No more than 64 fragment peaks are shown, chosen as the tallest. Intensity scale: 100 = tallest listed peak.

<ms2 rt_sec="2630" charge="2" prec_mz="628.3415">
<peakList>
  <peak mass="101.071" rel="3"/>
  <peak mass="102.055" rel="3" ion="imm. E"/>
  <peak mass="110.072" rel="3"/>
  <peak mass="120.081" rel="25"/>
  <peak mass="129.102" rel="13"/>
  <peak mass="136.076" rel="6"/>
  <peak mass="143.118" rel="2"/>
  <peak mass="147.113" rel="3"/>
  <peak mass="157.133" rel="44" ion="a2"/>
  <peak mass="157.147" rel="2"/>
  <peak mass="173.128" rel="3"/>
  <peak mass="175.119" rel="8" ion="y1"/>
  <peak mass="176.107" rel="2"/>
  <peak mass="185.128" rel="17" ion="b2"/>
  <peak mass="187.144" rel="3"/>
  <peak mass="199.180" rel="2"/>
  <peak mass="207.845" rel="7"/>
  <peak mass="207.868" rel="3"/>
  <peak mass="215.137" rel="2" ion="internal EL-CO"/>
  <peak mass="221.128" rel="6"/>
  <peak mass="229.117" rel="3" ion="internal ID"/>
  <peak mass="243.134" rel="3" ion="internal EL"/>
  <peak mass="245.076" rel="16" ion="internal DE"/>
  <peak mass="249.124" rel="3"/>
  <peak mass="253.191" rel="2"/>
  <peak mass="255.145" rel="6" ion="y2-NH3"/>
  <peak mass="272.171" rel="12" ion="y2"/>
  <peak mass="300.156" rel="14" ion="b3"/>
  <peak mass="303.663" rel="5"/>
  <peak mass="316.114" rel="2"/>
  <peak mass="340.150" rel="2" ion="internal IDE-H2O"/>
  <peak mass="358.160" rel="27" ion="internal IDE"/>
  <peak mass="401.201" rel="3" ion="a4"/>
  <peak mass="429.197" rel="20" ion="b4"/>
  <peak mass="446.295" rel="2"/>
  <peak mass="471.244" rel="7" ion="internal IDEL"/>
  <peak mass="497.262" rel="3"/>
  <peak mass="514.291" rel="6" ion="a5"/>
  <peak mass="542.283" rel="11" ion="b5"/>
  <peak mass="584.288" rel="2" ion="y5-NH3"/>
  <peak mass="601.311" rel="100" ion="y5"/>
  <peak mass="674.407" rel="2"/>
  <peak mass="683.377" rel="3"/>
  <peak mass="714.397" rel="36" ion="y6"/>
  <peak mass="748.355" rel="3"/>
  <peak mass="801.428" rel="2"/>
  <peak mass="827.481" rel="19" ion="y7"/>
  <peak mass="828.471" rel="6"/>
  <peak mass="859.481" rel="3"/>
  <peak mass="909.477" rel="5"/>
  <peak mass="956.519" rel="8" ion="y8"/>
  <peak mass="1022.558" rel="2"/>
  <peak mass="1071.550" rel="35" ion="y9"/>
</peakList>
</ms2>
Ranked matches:
1) AIDELLPTMPR (99%)
PTMs: none | Molecular formula: C55H94N14O17S | Calculated mass: 1254.6642 Da | Matched intensity: 76% | Bonds covered: 7 of 10 | Order taken from the database: A1-I2, P7-M9

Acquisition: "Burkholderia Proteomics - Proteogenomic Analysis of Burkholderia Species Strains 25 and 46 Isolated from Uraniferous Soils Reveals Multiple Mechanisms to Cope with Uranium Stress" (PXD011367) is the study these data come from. The analysed material came from Burkholderia sp. H5.7(2011). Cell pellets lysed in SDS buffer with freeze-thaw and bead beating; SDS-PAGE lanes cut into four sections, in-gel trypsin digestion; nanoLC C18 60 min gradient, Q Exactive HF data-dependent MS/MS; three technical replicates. Conditions of this sample: strain: SRS-46; genome: SAMN08567954; material: cells; treatment: uranyl nitrate; dose: 1000 µM uranium; time: 1 day; medium: 4 M medium with 0.04% yeast extract. The protease used was trypsin.